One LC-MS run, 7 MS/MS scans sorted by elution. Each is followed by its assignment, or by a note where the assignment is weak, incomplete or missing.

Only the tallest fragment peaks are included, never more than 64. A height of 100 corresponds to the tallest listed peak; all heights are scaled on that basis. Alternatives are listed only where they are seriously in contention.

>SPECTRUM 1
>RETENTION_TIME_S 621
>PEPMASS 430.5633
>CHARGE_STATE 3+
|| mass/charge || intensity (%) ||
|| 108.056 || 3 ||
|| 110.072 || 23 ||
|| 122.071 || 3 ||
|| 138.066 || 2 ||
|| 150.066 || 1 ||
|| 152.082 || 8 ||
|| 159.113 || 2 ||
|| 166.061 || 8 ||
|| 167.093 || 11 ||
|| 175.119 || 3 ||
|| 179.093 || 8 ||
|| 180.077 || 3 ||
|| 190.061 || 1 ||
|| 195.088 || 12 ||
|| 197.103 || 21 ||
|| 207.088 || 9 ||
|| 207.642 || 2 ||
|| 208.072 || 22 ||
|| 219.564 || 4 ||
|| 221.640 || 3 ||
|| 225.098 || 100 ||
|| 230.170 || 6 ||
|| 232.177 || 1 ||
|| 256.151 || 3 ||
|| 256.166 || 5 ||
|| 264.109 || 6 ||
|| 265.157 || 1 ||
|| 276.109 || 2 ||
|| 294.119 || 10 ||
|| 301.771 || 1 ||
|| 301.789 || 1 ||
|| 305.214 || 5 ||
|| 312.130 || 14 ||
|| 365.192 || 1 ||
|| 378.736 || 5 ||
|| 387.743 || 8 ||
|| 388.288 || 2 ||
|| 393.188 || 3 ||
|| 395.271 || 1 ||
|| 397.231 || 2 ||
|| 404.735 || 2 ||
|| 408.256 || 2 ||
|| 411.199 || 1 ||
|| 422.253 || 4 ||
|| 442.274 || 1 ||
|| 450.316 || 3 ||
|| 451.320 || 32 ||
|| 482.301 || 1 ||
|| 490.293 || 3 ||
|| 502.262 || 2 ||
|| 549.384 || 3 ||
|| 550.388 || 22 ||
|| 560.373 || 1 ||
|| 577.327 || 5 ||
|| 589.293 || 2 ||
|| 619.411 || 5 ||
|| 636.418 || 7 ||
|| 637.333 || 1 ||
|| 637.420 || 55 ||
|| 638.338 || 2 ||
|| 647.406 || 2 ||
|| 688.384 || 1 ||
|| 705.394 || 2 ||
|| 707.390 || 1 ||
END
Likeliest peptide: (tmtpro)-HSATSPTER
Assignment confidence: doubtful
Alternatives: none close
Explained peaks:
H immonium 110.072
y1+ 175.119
b1++ 221.640
b2-H2O++ 256.151
b2++ 265.157
cleaved tag 305.214
b1+ 442.274
y4+ 502.262
y5+ 589.293

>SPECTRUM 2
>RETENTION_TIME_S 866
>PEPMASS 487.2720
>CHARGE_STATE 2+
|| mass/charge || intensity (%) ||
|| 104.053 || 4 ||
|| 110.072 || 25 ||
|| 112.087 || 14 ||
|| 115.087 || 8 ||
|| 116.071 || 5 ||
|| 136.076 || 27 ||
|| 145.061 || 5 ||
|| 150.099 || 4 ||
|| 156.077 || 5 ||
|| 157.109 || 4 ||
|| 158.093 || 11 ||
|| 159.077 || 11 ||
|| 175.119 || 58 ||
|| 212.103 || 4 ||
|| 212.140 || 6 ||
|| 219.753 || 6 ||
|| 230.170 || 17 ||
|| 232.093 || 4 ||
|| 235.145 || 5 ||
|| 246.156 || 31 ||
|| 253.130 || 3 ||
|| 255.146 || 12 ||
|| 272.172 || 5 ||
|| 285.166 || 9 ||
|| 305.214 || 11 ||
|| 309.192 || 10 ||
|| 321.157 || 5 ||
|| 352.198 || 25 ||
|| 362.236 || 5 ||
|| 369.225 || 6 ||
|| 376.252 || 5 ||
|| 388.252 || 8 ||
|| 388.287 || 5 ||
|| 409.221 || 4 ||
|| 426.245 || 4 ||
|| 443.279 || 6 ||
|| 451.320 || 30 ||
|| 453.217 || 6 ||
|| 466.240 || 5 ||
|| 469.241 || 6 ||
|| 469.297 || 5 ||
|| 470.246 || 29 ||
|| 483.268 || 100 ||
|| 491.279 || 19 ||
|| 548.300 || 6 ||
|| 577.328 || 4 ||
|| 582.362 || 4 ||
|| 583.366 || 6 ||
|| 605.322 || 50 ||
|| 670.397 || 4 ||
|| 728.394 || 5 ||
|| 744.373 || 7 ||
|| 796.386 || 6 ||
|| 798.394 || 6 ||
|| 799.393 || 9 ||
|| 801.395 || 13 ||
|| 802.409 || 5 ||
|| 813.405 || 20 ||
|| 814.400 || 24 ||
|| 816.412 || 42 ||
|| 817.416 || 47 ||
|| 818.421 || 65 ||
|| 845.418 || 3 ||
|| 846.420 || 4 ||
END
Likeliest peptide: (tmtpro)-ADGGPPR
Assignment confidence: fairly confident
Alternatives: none close
Explained intensity: 38%
Backbone bonds with an ion: 6 of 6
Explained peaks:
R-NH3 immonium 112.087
y1-H2O+ 157.109
y1-NH3+ 158.093
y1+ 175.119
int. GGP 212.103
y2-NH3+ 255.146
y2+ 272.172
cleaved tag 305.214
y3-NH3+ 352.198
y3+ 369.225
b1+ 376.252
y4-NH3+ 409.221
y4+ 426.245
y5-NH3+ 466.240
y5+ 483.268
b2+ 491.279
b3+ 548.300
a4+ 577.328
b4+ 605.322

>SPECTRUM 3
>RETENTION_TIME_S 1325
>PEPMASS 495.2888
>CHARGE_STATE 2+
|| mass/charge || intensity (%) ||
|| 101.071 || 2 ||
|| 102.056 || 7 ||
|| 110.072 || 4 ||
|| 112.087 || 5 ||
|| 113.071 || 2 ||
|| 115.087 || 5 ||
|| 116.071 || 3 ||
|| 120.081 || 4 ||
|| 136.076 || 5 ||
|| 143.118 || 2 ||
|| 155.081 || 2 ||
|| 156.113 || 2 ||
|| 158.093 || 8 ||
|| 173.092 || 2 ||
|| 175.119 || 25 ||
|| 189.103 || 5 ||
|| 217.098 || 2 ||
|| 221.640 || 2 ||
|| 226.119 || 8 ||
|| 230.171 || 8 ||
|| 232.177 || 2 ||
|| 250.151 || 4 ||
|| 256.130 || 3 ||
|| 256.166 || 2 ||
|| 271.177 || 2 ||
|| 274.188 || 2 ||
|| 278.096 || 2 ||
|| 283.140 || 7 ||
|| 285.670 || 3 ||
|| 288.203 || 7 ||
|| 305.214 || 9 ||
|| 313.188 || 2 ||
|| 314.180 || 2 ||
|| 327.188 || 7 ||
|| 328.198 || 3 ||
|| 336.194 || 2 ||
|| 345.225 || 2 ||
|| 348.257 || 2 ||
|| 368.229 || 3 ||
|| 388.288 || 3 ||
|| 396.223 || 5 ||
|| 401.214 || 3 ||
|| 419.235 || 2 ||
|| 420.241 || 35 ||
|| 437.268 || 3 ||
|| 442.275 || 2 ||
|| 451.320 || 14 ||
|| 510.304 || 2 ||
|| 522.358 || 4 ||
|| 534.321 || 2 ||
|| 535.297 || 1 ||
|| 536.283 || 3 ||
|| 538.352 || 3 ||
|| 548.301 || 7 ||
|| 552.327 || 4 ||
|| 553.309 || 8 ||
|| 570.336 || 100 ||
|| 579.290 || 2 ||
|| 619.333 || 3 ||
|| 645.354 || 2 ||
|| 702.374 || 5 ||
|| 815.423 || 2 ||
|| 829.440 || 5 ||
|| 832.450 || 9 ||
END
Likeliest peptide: (tmtpro)-GEGPGLR
Assignment confidence: tentative
Alternatives: none close
Explained peaks:
E immonium 102.056
R-NH3 immonium 112.087
y1-NH3+ 158.093
y1+ 175.119
y4++ 221.640
y5++ 250.151
y2-NH3+ 271.177
y2+ 288.203
cleaved tag 305.214
y3-NH3+ 328.198
y3+ 345.225
y4+ 442.275
b3+ 548.301
b4+ 645.354
b5+ 702.374

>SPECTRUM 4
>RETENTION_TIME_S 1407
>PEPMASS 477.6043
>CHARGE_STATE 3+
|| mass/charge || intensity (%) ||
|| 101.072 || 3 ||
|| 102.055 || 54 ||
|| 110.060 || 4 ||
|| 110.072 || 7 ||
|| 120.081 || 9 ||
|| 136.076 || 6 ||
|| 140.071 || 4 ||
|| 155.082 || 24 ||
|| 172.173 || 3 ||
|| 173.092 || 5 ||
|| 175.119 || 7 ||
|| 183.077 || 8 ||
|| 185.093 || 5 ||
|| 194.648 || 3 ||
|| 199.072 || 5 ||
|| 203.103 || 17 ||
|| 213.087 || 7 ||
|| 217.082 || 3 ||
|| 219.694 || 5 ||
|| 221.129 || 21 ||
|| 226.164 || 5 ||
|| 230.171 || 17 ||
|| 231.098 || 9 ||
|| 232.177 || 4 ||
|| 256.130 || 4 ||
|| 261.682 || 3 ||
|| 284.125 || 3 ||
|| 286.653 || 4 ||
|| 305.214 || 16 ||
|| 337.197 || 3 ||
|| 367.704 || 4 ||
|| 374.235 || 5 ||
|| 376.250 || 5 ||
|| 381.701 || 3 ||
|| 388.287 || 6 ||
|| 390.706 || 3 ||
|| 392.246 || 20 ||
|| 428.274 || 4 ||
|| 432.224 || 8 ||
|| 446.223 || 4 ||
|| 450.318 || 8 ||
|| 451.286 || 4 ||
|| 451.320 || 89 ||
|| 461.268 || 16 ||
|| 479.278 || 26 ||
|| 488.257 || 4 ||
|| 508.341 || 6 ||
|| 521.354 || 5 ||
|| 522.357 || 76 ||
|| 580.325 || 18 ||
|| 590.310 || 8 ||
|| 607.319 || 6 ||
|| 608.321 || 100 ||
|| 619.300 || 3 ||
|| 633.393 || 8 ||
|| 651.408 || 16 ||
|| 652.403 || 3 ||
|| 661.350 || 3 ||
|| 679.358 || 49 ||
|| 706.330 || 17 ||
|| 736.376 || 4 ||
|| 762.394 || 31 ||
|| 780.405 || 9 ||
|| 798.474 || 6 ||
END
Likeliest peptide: (tmtpro)-SSEATEAK(tmtpro)
Assignment confidence: fairly confident
Alternatives: none close
Explained intensity: 72%
Backbone bonds with an ion: 7 of 7
Explained peaks:
E immonium 102.055
int. AT-H2O 155.082
int. AT 173.092
int. SE-H2O 199.072
int. TE-CO 203.103
int. TE-H2O 213.087
int. SE 217.082
y1++ 226.164
int. TE 231.098
y2++ 261.682
cleaved tag 305.214
b1+ 392.246
a2+ 451.286
y1+ 451.320
b2-H2O+ 461.268
b2+ 479.278
y2+ 522.357
a3+ 580.325
b3-H2O+ 590.310
b3+ 608.321
y3-H2O+ 633.393
b4-H2O+ 661.350
b4+ 679.358
b5-H2O+ 762.394
b5+ 780.405

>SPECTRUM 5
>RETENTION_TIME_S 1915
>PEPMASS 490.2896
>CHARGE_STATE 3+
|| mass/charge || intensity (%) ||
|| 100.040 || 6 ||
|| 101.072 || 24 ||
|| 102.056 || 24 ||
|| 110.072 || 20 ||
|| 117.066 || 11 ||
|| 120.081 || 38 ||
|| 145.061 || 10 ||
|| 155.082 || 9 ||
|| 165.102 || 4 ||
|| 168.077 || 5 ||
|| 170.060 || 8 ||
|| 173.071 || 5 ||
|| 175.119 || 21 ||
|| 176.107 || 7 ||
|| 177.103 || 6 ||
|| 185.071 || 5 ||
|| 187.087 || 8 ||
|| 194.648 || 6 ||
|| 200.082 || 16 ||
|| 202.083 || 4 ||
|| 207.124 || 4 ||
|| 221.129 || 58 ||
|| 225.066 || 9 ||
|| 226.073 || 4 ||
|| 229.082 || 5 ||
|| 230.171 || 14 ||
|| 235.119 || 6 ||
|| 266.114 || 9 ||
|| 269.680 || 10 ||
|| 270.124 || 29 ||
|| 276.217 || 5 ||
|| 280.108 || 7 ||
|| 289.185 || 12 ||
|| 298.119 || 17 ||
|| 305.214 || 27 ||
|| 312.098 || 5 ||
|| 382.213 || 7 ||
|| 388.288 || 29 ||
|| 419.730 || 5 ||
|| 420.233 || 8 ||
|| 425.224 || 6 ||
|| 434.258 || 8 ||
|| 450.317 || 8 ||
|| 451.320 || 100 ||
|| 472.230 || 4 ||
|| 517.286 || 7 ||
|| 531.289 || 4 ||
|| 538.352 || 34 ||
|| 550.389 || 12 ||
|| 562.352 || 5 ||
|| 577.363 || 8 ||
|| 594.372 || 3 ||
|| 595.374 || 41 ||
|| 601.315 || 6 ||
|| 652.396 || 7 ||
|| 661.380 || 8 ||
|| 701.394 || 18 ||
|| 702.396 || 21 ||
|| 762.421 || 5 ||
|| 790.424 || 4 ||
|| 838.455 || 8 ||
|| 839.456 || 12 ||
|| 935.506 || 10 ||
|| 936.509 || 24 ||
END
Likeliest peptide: (ac)-GEK(tmtpro)EEVK(tmtpro)
Assignment confidence: leaning
Alternatives: none close
Explained peaks:
b1+ 100.040
E immonium 102.056
b2+ 229.082
cleaved tag 305.214
y1+ 451.320
y2+ 550.389
b3+ 661.380
b4+ 790.424

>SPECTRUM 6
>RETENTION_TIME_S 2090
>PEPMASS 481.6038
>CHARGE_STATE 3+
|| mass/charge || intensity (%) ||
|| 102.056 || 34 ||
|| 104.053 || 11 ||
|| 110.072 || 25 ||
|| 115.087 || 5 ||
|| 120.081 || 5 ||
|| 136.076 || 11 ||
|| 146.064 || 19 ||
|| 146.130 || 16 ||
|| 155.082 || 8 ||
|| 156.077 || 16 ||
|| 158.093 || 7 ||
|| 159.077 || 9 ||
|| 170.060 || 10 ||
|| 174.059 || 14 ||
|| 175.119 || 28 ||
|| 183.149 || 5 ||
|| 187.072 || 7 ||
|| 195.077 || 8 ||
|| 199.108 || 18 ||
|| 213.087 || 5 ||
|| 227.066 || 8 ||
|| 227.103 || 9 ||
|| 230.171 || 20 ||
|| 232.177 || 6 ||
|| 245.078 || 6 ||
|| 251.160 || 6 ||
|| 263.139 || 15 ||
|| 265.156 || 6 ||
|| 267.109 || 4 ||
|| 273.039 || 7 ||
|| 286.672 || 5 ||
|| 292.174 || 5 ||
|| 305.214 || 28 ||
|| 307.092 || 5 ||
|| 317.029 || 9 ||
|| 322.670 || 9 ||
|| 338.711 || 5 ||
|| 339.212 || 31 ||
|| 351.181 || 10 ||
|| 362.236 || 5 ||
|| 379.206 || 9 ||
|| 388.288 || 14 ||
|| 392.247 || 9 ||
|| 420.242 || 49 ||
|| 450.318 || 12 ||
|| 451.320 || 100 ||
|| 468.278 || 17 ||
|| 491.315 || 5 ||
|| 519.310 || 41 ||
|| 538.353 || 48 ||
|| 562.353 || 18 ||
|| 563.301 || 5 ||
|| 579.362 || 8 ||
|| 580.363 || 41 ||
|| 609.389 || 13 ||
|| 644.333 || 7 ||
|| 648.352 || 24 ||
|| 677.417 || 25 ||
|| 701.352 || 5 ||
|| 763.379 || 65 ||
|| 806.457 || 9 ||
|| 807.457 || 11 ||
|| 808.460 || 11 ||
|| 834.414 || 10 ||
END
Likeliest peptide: (tmtpro)-DVEDAASK(tmtpro)
Assignment confidence: confident
Alternatives: none close
Explained intensity: 42%
Backbone bonds with an ion: 7 of 7
Explained peaks:
E immonium 102.056
cleaved tag 305.214
a1+ 392.247
b1+ 420.242
y1+ 451.320
a2+ 491.315
b2+ 519.310
y2+ 538.353
y3+ 609.389
b3+ 648.352
b4+ 763.379
b5+ 834.414

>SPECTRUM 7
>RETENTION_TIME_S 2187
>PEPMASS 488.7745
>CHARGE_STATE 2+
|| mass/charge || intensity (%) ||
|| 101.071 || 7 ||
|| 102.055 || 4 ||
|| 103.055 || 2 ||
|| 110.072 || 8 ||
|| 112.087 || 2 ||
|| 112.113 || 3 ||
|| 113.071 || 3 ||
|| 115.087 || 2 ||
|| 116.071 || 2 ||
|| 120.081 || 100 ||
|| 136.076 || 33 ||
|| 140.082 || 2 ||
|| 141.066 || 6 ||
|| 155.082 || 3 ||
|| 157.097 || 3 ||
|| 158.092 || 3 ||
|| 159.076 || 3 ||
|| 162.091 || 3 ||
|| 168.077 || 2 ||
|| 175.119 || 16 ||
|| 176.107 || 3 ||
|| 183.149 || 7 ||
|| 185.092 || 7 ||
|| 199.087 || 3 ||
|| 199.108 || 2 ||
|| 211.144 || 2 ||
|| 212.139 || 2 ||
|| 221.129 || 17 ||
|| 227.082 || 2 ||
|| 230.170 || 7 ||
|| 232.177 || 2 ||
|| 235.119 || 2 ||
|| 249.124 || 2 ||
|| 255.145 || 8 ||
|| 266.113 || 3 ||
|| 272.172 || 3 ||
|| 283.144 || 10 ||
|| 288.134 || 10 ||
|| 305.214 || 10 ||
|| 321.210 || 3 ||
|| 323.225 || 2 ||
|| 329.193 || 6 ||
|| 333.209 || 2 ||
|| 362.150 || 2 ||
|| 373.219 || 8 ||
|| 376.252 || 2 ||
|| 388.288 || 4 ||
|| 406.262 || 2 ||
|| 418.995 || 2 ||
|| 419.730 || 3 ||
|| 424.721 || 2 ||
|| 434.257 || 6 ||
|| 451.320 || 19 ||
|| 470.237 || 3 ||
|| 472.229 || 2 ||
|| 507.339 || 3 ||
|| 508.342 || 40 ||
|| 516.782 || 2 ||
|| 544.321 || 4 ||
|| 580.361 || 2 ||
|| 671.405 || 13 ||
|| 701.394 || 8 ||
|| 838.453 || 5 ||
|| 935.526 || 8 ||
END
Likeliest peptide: no peptide assigned

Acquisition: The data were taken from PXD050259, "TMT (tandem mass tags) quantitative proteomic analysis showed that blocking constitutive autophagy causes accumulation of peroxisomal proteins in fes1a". Taxon: Arabidopsis thaliana. Sample conditions: material: seedlings; medium: MS solid medium. The sample was digested using trypsin. Tandem mass spectra were obtained on Q Exactive HF by means of HCD fragmentation.